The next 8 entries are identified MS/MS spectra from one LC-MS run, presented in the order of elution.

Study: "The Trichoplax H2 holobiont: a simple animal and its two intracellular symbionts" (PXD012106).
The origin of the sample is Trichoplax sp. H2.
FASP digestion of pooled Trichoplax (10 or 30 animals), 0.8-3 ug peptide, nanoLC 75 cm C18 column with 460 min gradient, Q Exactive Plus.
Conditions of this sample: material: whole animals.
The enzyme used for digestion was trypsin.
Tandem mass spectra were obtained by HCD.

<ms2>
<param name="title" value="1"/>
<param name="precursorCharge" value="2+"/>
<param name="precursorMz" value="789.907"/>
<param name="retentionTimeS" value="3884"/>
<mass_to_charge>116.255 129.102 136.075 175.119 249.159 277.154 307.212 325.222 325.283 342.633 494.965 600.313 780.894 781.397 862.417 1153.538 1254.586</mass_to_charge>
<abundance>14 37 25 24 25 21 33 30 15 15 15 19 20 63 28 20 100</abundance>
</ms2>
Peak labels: imm Y at 136.075, y1 at 175.119, b3-H2O at 307.212, b3 at 325.222, precursor-H2O++ at 780.894, precursor-NH3++ at 781.397, y7 at 862.417, y9 at 1153.538, y10 at 1254.586
Suggested sequence: KPVTQYTQC[Carbamidomethyl]NLAR
Conf.: highly likely, 90%
Elemental formula: C67H111N21O21S
Share of listed intensity explained: 68%
Bond coverage: 4 of 12

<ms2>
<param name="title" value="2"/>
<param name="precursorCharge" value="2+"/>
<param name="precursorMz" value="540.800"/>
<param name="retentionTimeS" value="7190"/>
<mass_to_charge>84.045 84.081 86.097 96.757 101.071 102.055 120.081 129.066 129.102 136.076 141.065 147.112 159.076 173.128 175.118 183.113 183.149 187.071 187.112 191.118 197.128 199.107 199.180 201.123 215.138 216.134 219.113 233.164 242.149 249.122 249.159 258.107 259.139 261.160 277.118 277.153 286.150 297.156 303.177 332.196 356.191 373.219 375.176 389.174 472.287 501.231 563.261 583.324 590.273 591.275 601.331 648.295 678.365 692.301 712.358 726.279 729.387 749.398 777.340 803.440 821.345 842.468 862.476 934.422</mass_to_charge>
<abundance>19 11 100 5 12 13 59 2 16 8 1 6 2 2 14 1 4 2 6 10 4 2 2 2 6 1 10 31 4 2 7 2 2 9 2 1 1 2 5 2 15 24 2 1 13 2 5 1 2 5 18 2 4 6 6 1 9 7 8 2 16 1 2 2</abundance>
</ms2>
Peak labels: imm E-H2O at 84.045, imm K-NH3 at 84.081, imm L/I at 86.097, imm E at 102.055, imm F at 120.081, y1-H2O at 129.102, y1 at 147.112, a2 at 191.118, b2 at 219.113, b3 at 332.196, y6 at 678.365, y7 at 749.398, y8 at 862.476
Suggested sequence: AFIATESTIK
Conf.: highly likely, 90%
Elemental formula: C49H81N11O16
Share of listed intensity explained: 47%
Bond coverage: 4 of 9
Probable second peptide in the scan: FLEEMEQR [z=2] - y1 at 175.118, b2 at 261.160, y2 at 303.177, y4 at 563.261, y5 at 692.301, y6 at 821.345, y7 at 934.422

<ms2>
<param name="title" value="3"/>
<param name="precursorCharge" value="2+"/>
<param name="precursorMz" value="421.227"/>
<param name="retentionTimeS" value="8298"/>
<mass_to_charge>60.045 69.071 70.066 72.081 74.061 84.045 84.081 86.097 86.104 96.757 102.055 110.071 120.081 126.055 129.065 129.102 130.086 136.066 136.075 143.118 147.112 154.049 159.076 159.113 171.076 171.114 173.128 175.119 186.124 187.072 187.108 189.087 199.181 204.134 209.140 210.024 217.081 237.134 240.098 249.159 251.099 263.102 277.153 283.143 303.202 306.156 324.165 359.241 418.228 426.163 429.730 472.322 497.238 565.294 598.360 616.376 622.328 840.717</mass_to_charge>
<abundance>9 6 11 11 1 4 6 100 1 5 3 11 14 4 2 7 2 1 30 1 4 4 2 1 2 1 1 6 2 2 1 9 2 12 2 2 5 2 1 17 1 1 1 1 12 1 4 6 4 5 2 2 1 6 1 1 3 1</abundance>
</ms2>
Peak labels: imm V at 72.081, imm K-NH3 at 84.081, imm L/I at 86.097, imm F at 120.081, y1-H2O at 129.102, y1-NH3 at 130.086, imm Y at 136.075, y1 at 147.112, y2-H2O at 186.124, y2-NH3 at 187.108, y2 at 204.134, a2 at 249.159, internal FD at 263.102, b2 at 277.153, y3 at 303.202, y4 at 418.228, internal YFD at 426.163, y5 at 565.294
Suggested sequence: IYFDVGK
Conf.: almost certain, 99%
Elemental formula: C41H60N8O11
Share of listed intensity explained: 65%
Bond coverage: 5 of 6

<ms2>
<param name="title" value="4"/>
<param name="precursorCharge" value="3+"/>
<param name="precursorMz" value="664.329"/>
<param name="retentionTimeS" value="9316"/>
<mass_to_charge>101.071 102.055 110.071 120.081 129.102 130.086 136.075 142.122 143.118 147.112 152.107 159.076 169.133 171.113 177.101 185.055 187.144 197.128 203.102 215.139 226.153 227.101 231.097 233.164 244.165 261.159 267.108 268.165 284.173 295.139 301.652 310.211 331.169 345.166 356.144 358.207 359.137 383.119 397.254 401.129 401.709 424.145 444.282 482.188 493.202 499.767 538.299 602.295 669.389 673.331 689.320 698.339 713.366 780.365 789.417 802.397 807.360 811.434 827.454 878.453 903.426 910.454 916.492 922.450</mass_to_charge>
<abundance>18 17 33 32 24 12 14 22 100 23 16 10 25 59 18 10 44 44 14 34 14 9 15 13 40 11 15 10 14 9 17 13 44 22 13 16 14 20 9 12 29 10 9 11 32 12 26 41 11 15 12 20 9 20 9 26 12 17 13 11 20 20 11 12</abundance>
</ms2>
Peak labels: imm Q at 101.071, imm E at 102.055, imm H at 110.071, imm F at 120.081, y1-H2O at 129.102, y1-NH3 at 130.086, y1 at 147.112, a2 at 187.144, b2-H2O at 197.128, b2 at 215.139, b3-H2O at 268.165, y2 at 284.173, y3 at 397.254, y6 at 698.339, y7 at 811.434, y8-NH3 at 922.450
Suggested sequence: LTASSSFTQEQLADDIHK
Conf.: highly likely, 90%
Elemental formula: C85H135N23O32
Share of listed intensity explained: 28%
Bond coverage: 6 of 17

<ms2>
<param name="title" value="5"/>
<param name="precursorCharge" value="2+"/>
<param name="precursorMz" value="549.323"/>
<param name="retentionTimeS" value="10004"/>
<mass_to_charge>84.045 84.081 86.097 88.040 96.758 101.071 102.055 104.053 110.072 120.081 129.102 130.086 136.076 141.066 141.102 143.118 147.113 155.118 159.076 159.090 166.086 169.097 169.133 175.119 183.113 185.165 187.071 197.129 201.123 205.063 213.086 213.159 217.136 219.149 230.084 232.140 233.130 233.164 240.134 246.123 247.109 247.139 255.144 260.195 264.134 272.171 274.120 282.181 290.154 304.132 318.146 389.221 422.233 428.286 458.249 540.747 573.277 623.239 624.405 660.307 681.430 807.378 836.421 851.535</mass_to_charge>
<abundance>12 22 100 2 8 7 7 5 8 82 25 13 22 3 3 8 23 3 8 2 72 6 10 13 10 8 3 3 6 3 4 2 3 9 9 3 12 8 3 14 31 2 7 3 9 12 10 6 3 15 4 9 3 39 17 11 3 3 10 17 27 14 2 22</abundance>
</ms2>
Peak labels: imm K-NH3 at 84.081, imm L/I at 86.097, imm M at 104.053, y1-H2O at 129.102, y1-NH3 at 130.086, y1 at 147.113, b2-CH4SO at 183.113, b3-CH4SO at 240.134, b2 at 247.109, y2 at 260.195, internal PAI at 282.181, b3 at 304.132, internal M[Oxidation]GI at 318.146, y4 at 428.286, y6 at 624.405, y7 at 681.430, y9 at 851.535
Suggested sequence: VM[Oxidation]GIGPVPAIK
Conf.: almost certain, 99%
Elemental formula: C50H88N12O13S
Share of listed intensity explained: 42%
Bond coverage: 7 of 10
Probable second peptide in the scan: QYFSDWPR [z=2] - y1 at 175.119, y2 at 272.171, y3 at 458.249, y4 at 573.277, y5 at 660.307, y6 at 807.378

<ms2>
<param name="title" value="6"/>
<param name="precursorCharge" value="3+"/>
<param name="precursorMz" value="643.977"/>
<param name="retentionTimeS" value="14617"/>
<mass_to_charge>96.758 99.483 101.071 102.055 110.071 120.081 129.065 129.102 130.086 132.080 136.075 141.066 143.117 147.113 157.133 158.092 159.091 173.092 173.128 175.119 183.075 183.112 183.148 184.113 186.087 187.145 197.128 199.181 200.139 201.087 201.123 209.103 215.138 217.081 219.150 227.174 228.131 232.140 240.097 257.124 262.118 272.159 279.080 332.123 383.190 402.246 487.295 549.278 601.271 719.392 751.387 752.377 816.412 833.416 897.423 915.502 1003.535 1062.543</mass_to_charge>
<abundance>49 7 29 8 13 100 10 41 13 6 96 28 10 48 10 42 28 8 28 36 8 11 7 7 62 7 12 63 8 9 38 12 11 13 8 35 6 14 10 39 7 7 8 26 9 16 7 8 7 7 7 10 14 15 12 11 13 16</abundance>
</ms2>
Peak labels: imm E at 102.055, imm F at 120.081, a2 at 158.092, y1 at 175.119, b2 at 186.087, y2 at 232.140, b3-NH3 at 240.097, b3 at 257.124, y7-H2O++ at 383.190, y4 at 402.246, y5 at 549.278, y8 at 897.423
Suggested sequence: NAAVFNESSLNSFM[Oxidation]GLGR
Conf.: highly likely, 90%
Elemental formula: C82H128N24O28S
Share of listed intensity explained: 30%
Bond coverage: 7 of 17

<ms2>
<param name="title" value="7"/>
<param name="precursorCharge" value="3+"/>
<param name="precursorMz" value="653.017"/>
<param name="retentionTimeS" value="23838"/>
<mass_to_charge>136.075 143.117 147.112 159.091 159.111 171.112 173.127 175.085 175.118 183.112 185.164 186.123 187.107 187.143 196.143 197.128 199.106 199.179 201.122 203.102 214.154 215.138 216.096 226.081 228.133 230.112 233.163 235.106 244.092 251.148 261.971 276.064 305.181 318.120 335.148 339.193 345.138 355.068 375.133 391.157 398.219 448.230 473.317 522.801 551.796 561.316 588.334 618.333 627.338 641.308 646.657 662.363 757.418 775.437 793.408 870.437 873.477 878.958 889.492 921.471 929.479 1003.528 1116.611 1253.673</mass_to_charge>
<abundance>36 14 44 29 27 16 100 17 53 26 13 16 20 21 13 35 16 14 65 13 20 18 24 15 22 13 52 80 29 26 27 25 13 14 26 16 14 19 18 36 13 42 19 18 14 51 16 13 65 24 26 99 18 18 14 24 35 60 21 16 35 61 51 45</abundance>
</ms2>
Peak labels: a2 at 173.127, y1 at 175.118, b2-H2O at 183.112, internal LT-CO at 187.143, internal LT-H2O at 197.128, b2 at 201.122, internal LT at 215.138, internal TN at 216.096, internal NE-H2O at 226.081, internal LN at 228.133, internal NE at 244.092, internal IH at 251.148, y2-NH3 at 318.120, y2 at 335.148, internal TNE at 345.138, internal NEF at 391.157, internal FIH at 398.219, y3 at 448.230, y4 at 561.316, y10-H2O++ at 618.333, y10++ at 627.338, y5 at 662.363, y12++ at 757.418, y6 at 775.437, y14-NH3++ at 870.437, y14++ at 878.958, y7 at 889.492, y15++ at 929.479, y8 at 1003.528, y9 at 1116.611, y10 at 1253.673
Suggested sequence: VTNEFIHLNNLTLIC[Carbamidomethyl]R
Conf.: almost certain, 99%
Elemental formula: C86H141N25O25S
Share of listed intensity explained: 60%
Bond coverage: 13 of 15

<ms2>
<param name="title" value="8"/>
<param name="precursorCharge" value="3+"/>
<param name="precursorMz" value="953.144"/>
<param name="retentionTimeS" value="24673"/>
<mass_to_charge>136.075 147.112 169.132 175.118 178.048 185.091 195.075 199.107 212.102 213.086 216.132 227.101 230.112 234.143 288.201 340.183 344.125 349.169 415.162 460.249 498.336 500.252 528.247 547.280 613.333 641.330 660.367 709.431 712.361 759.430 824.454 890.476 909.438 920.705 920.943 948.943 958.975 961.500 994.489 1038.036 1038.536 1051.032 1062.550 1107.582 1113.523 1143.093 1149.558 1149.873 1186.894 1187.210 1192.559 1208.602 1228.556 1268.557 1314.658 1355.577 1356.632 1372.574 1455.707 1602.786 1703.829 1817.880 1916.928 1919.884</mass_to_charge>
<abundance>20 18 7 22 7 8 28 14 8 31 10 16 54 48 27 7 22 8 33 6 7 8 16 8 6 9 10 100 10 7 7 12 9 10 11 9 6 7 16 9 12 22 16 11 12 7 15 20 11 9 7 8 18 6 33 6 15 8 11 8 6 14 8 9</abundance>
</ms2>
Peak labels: y1 at 175.118, b2-H2O at 212.102, b2-NH3 at 213.086, b2 at 230.112, y2 at 288.201, internal PDM at 344.125, internal PDMA at 415.162, y4 at 498.336, internal PDMAI at 528.247, internal PDMAIL at 641.330, y6 at 709.431, y7 at 824.454, y15++ at 909.438, y16++ at 958.975, y17++ at 994.489, y18++ at 1051.032, y19++ at 1107.582, y9 at 1113.523, y20++ at 1143.093, y21++ at 1208.602, y10 at 1228.556, y23++ at 1314.658, y11 at 1356.632, y12 at 1455.707, y13 at 1602.786, y14 at 1703.829, y15 at 1817.880, y16 at 1916.928
Suggested sequence: TQPDMAILAVNTFVKDC[Carbamidomethyl]EDPNPLIR
Conf.: almost certain, 99%
Elemental formula: C124H201N33O40S2
Share of listed intensity explained: 56%
Bond coverage: 19 of 24